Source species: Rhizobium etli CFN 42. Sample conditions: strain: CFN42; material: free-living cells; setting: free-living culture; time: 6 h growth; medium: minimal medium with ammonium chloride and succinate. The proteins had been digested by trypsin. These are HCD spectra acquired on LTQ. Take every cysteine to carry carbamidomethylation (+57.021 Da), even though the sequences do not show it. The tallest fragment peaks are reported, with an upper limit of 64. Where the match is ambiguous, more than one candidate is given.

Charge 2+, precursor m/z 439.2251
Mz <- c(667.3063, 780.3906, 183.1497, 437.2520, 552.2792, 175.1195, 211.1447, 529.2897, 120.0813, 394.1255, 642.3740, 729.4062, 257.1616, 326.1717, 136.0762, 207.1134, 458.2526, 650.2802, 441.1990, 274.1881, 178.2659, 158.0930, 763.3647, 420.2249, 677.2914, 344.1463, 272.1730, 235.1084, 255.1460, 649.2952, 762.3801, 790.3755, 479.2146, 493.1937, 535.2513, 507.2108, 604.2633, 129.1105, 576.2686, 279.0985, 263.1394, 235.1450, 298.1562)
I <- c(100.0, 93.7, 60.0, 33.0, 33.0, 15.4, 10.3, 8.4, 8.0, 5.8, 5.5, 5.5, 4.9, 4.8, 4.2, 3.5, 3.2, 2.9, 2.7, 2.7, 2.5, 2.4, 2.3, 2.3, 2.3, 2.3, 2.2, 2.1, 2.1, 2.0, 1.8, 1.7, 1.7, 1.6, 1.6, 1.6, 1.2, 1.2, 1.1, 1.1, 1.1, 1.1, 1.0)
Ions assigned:
136.08,imm Y
158.09,y1-NH3
175.12,y1
183.15,a2
211.14,b2
235.15,int. YV-CO
257.16,y2-NH3
263.14,int. YV
274.19,y2
279.10,int. DY
326.17,b3
344.15,int. LDD
394.13,int. DDY
420.22,y3-NH3
437.25,y3
441.20,b4
493.19,int. DDYV
507.21,int. LDDY
535.25,y4-NH3
552.28,y4
576.27,a5
604.26,b5
649.30,y5-H2O
650.28,y5-NH3
667.31,y5
762.38,y6-H2O
763.36,y6-NH3
780.39,y6
Likeliest peptide: PLDDYVR
Assignment confidence: high, 99%
PTMs: none | Molecular formula: C39H60N10O13 | Precursor mass error: +1.7 ppm | Backbone bonds with an ion: 6 of 6 | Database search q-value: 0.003 | From protein: Conjugal transfer protein B (trbB, Q2K2R0) | Residues: 119-125 | Taxon: Rhizobium etli | Measured neutral mass: 876.436 Da | Cleavage: one end was not made by the enzyme | Residues the ladder does not order: none